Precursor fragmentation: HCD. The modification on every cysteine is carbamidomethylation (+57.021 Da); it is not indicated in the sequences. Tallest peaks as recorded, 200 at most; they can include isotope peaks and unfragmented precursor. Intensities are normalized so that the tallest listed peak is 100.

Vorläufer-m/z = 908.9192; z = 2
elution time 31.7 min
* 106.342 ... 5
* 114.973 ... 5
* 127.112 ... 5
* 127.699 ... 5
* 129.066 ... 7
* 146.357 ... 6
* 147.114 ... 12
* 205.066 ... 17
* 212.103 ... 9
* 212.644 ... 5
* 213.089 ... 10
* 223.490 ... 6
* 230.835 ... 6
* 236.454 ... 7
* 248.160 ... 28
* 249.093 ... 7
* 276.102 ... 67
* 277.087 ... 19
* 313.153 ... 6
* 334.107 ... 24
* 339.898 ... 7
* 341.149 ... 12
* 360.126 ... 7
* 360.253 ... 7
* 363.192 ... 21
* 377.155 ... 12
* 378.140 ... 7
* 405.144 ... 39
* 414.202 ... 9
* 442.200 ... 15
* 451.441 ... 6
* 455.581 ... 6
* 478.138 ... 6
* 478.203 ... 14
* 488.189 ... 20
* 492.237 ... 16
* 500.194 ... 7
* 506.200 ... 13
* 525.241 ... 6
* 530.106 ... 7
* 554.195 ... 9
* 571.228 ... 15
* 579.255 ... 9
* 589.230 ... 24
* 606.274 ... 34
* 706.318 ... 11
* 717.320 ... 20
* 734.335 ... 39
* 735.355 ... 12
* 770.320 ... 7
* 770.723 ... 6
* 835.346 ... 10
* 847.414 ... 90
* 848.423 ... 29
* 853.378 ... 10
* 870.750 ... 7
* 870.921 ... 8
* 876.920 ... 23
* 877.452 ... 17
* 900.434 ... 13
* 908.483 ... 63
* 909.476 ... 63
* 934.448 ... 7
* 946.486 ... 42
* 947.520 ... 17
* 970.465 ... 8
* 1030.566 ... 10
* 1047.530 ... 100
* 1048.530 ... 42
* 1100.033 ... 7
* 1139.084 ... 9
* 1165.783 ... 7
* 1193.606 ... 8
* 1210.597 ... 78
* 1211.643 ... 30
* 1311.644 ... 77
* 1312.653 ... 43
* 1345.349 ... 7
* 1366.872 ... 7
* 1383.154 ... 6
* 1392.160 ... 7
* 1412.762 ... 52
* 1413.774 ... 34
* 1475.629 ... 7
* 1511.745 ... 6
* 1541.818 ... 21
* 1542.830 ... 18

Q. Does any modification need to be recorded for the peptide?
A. Yes. The peptide carries the following: oxidation on M3.

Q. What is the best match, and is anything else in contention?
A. AGM[Oxidation]ETTYTVLQNEDTK
Estimated confidence: very high

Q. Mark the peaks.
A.
- b2, 129.07
- y1, 147.11
- GM[Oxidation] internal, 205.07
- b3-64, 212.10
- y2, 248.16
- M[Oxidation]E-28 internal, 249.09
- b3, 276.10
- M[Oxidation]E internal, 277.09
- GM[Oxidation]E internal, 334.11
- b4-64, 341.15
- y3, 363.19
- b4, 405.14
- b5-18, 488.19
- y4, 492.24
- b5, 506.20
- b6-18, 589.23
- y5, 606.27
- y6-17, 717.32
- y6, 734.34
- y7, 847.41
- y7 M+1, 848.42
- prec-64^2, 876.92
- y8, 946.49
- y9, 1047.53
- y9 M+1, 1048.53
- y10, 1210.60
- y11, 1311.64
- y11 M+1, 1312.65

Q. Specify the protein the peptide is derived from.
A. Ceruloplasmin (CP, P00450), residues 1048 to 1063.

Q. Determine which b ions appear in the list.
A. b2, b3, b4 and b5.

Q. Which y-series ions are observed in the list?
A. y1, y2, y3, y4, y5, y6, y7, y8, y9, y10 and y11.